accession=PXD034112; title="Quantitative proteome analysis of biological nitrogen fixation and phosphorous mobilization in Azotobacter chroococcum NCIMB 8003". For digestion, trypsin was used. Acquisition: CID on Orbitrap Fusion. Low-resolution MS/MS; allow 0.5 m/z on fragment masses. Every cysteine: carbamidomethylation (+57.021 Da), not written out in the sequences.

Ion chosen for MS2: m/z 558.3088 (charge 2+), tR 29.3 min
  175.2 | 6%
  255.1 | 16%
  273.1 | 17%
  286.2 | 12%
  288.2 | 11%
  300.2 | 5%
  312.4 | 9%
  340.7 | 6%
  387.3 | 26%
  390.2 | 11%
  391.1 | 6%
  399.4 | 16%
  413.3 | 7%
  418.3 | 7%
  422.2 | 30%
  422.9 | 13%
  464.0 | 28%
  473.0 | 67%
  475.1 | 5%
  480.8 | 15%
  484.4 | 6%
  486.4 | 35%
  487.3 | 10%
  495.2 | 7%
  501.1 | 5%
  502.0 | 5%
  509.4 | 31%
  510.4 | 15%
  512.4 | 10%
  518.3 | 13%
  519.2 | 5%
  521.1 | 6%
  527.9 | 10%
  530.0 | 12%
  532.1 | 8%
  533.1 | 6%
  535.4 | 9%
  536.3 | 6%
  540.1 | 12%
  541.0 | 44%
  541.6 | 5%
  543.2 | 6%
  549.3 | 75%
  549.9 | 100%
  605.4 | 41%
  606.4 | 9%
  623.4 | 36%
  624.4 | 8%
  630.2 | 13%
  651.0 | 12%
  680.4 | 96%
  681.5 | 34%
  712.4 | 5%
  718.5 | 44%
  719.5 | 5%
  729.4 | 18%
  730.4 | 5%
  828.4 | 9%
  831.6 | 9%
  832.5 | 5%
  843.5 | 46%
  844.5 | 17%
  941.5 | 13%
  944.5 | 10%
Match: GNTYGHVVLR, probability 99%
Modified residues: none; Error: +13.2 ppm; Matched intensity: 54%
Peak labels: y1 at 175.2; b3-H2O at 255.1; b3 at 273.1; y2 at 288.2; y5^2 at 312.4; y6^2 at 340.7; y3 at 387.3; b4-H2O at 418.3; y7^2 at 422.2; y8^2 at 473.0; y4 at 486.4; y4 M+1 at 487.3; y9^2 at 530.0; precursor-H2O^2 at 549.3; y5 at 623.4; y5 M+1 at 624.4; b6 at 630.2; y6 at 680.4; y6 M+1 at 681.5; b7-NH3 at 712.4; b7 at 729.4; b7 M+1 at 730.4; b8 at 828.4; y7 at 843.5; y7 M+1 at 844.5; b9 at 941.5; y8 at 944.5